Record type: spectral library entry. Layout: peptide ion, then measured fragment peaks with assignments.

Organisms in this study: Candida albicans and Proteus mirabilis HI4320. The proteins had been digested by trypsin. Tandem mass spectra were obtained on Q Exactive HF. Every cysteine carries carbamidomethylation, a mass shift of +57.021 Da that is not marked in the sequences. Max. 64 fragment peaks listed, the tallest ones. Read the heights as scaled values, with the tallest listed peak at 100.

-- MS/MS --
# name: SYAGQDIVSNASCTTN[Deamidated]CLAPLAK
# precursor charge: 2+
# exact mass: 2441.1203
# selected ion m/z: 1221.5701
mass      RA        label
428.286   100       y4
372.151   38        internal AGQD
499.320   34        y5
218.149   29        y2
223.107   25        a2
251.103   24        b2
301.114   23        internal GQD
1608.723  19        y15
322.139   19        b3
282.180   16        internal LAP
604.231   14        b6-H2O
257.124   13        internal AGQ
186.086   13        internal GQ
772.433   13        y7
129.066   10        internal AG
136.075   10        imm(Y)
211.144   9         internal PL
1407.673  9         y13
287.101   9
244.091   9         internal QD
1336.620  8         y12
622.243   8         b6
183.149   8         internal PL-CO
229.119   8         internal DI
386.204   8
707.330   8         a7
129.102   8         y1-H2O
152.056   7
218.758   7
735.333   7         b7
587.214   7
147.112   7         y1
2355.406  7
643.297   7
690.302   7
1883.322  7
1157.579  6
136.062   6
1370.434  6
717.330   6         b7-H2O
490.201   6         b5-NH3
440.213   6
725.039   6
1068.313  6
535.217   6
141.360   5
160.361   5
How sure: highly likely, 95%